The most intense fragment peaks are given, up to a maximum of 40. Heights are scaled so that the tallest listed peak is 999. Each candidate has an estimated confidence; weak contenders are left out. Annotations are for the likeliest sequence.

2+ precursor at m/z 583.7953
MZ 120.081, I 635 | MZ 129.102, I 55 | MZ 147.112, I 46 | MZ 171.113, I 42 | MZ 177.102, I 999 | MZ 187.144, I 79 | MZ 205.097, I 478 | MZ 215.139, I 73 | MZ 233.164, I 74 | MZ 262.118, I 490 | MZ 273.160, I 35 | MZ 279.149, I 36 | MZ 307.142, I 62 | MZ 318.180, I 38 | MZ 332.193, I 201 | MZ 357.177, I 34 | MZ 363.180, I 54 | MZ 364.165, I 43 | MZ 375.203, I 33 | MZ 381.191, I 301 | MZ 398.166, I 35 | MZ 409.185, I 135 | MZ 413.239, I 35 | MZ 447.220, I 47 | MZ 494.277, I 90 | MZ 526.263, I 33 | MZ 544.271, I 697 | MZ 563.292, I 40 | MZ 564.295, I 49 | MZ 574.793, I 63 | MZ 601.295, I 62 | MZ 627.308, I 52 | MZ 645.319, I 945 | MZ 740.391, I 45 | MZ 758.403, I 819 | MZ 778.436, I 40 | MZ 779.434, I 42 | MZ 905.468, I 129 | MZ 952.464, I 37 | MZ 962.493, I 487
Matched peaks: 147.112 -> y1 +K, 332.193 -> y4 +GGA, 447.220 -> y5 +D, 544.271 -> y6 +P, 645.319 -> y7 +T, 758.403 -> y8 +I, 905.468 -> y9 +F, 962.493 -> y10 +G, 205.097 -> b2 +GF, 262.118 -> b3 +G, 409.185 -> b4 +F, 129.102 -> y1-18, 526.263 -> y6-18, 627.308 -> y7-18, 740.391 -> y8-18, 177.102 -> a2, 381.191 -> a4, 574.793 -> precursor-18(2+), 187.144 -> internal IT-28, 215.139 -> internal IT, 318.180 -> internal GFI, 398.166 -> internal PDGGA, 120.081 -> imm F
Rank 1: GFGFITPDGGAK
Conf.: confident, 99%
Other possibilities: none found
Calculated monoisotopic mass: 1165.5768 Da; Precursor mass error: -0.6 ppm; Intensity explained: 89%; Protein: Cold shock protein CspA (cspA3, Q1MF20); Location: 15-26; Observed mass: 1165.576 Da

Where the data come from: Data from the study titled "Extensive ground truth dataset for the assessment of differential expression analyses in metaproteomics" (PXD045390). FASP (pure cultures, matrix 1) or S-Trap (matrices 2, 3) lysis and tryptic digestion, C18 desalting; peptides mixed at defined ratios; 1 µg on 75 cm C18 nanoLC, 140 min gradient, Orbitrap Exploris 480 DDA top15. The digesting enzyme was trypsin. Instrument and fragmentation method: Orbitrap Exploris 480, HCD.